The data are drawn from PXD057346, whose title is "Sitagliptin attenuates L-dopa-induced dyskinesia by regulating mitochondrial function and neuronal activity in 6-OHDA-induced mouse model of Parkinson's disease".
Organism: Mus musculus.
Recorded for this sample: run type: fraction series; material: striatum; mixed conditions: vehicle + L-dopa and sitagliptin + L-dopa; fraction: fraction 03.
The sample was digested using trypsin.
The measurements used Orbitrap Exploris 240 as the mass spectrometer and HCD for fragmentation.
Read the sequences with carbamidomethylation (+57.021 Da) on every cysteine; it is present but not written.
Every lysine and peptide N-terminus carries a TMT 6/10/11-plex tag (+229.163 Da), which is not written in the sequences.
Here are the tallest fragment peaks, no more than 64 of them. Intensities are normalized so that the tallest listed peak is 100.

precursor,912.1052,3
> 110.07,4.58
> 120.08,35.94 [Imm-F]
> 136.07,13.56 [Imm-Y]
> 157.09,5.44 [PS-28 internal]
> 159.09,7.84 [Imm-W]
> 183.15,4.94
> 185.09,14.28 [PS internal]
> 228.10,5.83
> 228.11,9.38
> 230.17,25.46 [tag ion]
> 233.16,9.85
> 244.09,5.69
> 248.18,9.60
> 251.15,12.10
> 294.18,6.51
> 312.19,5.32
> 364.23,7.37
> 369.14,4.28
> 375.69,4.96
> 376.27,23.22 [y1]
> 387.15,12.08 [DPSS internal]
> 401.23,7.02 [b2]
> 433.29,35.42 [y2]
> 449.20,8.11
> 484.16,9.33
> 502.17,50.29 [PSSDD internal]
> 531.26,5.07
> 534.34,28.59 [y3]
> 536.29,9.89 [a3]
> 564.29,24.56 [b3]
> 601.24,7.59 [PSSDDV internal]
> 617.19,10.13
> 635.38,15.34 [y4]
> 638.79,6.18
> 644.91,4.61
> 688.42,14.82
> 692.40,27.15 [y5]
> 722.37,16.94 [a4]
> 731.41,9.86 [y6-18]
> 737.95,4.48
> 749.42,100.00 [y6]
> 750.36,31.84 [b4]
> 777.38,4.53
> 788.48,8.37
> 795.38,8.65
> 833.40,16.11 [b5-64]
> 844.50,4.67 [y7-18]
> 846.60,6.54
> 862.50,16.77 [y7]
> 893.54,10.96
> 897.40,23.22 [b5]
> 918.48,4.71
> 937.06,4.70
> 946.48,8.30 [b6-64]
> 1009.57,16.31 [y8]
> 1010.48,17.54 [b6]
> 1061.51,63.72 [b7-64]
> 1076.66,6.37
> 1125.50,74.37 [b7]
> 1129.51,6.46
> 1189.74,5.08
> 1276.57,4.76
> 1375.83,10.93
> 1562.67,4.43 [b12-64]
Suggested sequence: GNYWM[Oxidation]LDPSSDDVFIGGTTGK - 99%
Monoisotopic mass: 2733.3362 Da; Mass error: -15.5 ppm; Matched intensity: 76%; Neutral mass: 2733.294 Da; Order taken from the database: G1-N2, P8-V13